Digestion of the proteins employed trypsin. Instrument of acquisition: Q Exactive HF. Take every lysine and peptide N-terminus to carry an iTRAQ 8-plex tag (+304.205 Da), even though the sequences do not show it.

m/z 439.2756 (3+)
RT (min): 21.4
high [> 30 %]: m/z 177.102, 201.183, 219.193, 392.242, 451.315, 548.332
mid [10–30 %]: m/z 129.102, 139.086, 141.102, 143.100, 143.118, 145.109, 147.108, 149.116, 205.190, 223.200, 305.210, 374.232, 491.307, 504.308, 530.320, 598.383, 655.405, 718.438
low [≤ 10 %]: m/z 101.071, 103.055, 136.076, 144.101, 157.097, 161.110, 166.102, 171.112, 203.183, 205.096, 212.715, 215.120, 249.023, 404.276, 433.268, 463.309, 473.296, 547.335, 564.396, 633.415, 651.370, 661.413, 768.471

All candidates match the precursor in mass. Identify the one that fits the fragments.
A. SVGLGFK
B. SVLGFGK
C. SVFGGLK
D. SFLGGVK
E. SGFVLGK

Best fit: A

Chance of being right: 0.99
Marked peaks:
305.210,cleaved tag
392.242,b1
433.268,p-18^3
451.315,y1
473.296,b2-18
491.307,b2
530.320,b3-18
548.332,b3
598.383,y2
633.415,a4
655.405,y3
661.413,b4
718.438,b5